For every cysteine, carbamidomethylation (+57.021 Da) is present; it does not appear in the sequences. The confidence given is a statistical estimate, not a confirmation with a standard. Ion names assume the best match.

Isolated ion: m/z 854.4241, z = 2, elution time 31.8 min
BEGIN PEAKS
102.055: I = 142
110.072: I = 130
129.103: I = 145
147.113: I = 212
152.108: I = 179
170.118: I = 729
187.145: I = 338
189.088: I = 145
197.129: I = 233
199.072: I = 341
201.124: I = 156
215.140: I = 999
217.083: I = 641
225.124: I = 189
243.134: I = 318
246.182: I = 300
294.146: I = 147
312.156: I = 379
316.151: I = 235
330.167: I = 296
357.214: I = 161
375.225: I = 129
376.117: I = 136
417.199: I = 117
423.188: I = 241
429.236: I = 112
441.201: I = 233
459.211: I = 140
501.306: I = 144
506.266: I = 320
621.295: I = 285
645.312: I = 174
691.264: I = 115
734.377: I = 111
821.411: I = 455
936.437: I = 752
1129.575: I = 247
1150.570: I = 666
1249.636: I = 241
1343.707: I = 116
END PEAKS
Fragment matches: 147.113 is y1 | 246.182 is y2 | 375.225 is y3 | 506.266 is y4 | 621.295 is y5 | 734.377 is y6 | 821.411 is y7 | 936.437 is y8 | 1150.570 is y9 | 1249.636 is y10 | 243.134 is b2 | 330.167 is b3 | 459.211 is b4 | 129.103 is y1-H2O | 357.214 is y3-H2O | 225.124 is b2-H2O | 312.156 is b3-H2O | 441.201 is b4-H2O | 102.055 is a1 | 215.140 is a2 | 189.088 is internal SE-CO | 199.072 is internal SE-H2O | 201.124 is internal LS | 217.083 is internal SE | 316.151 is internal SEV | 376.117 is internal DME | 417.199 is internal K(+86.04)DS | 429.236 is internal VK(+86.04)D
Proposed sequence: ELSEVK(+86.04)DSLDMEVK, probability 90%
Molecular formula: C72H122N16O29S | Monoisotopic mass: 1706.8284 Da | Mass error: +3.1 ppm | Explained intensity: 75% | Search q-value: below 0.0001 | Measured neutral mass: 1706.834 Da

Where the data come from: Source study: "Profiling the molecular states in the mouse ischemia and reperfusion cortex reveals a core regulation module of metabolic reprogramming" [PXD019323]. Sample origin: Mus musculus. enzyme=trypsin. These are HCD spectra acquired on Q Exactive Plus.